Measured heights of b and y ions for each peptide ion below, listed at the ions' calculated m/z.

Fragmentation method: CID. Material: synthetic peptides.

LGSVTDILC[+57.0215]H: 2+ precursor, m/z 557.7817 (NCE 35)
171.113	2	b2
258.145	8	b3
316.107	12	y2
329.155	10	y5++
357.213	7	b4
379.679	1	y6++
429.191	34	y3
458.261	4	b5
472.729	12	y8++
501.240	5	y9++
542.276	17	y4
573.288	6	b6
657.302	35	y5
686.372	11	b7
758.350	100	y6
799.456	6	b8
857.419	13	y7
944.451	19	y8
959.487	3	b9
1001.472	11	y9

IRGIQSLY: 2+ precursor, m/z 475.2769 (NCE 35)
182.081	46	y1
220.653	1	b4++
270.192	3	b2
295.165	6	y2
328.198	4	b6++
382.197	8	y3
384.740	60	b7++
418.735	16	y7++
440.298	6	b4
510.256	4	y4
568.357	20	b5
623.340	2	y5
655.389	16	b6
680.361	1	y6
768.473	100	b7
836.462	2	y7

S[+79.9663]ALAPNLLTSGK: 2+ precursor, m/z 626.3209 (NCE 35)
239.043	3	b2
291.166	4	y3
352.127	100	b3
392.214	7	y4
423.164	27	b4
450.761	5	y9++
505.298	3	y5
507.303	2	y10++
618.382	19	y6
747.344	2	b7
829.478	91	y8
900.515	94	y9
961.475	2	b9
1013.599	3	y10
1105.529	1	b11

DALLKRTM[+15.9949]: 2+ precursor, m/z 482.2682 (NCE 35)
166.053	2	y1
187.071	17	b2
267.101	5	y2
276.152	2	y4++
300.155	47	b3
332.694	22	y5++
389.236	64	y6++
399.745	3	b7++
413.239	7	b4
423.202	28	y3
424.755	100	y7++
551.297	78	y4
664.381	60	y5
697.436	5	b6
777.465	7	y6
798.483	5	b7

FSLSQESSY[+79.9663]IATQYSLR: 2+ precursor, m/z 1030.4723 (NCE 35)
375.235	15	y3
435.224	3	b4
538.298	49	y4
563.282	4	b5
597.781	1	y9++
641.297	1	y10++
666.357	44	y5
692.325	9	b6
749.335	3	y12++
767.405	80	y6
779.357	4	b7
813.364	6	y13++
838.442	100	y7
856.880	14	y14++
866.389	4	b8
913.422	12	y15++
951.526	58	y8
956.938	3	y16++
1109.419	15	b9
1194.555	31	y9
1222.503	29	b10
1281.588	30	y10
1293.540	25	b11
1368.620	71	y11
1394.588	11	b12
1497.662	19	y12
1522.646	19	b13
1625.721	1	y13
1685.709	12	b14
1712.753	5	y14
1772.741	2	b15
1885.826	5	b16